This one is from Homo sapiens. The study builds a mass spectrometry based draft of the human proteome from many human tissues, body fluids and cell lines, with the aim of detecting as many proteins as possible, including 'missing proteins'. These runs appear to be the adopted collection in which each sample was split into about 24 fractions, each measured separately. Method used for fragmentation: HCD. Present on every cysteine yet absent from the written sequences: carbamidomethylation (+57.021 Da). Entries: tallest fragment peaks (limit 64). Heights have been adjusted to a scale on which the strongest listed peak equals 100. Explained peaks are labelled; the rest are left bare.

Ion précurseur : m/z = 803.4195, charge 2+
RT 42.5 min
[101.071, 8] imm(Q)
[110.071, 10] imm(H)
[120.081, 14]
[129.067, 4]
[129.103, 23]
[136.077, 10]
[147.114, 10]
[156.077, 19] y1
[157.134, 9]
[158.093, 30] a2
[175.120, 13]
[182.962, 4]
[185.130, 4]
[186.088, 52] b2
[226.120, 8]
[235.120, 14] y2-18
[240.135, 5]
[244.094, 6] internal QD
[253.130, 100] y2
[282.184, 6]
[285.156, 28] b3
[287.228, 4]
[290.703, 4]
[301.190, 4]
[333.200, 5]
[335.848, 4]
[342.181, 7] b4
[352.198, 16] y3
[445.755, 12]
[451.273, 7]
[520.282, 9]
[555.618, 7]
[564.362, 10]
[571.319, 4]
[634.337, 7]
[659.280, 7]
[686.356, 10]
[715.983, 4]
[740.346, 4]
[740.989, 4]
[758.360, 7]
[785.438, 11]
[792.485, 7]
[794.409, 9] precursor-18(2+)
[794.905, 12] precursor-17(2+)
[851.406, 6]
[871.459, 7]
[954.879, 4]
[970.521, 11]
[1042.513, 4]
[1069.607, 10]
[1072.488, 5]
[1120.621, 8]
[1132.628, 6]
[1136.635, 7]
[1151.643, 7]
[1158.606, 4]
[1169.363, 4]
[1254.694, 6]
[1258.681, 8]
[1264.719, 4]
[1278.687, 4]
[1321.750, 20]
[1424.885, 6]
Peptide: NAVGQDTQEVIVVPH
Confidence: 99%
Next best: nothing close
Precursor mass error: +5.4 ppm; Backbone bonds with an ion: 6 of 14; Species: Homo sapiens; Residues whose order the peaks leave open: N1-A2, Q5-V12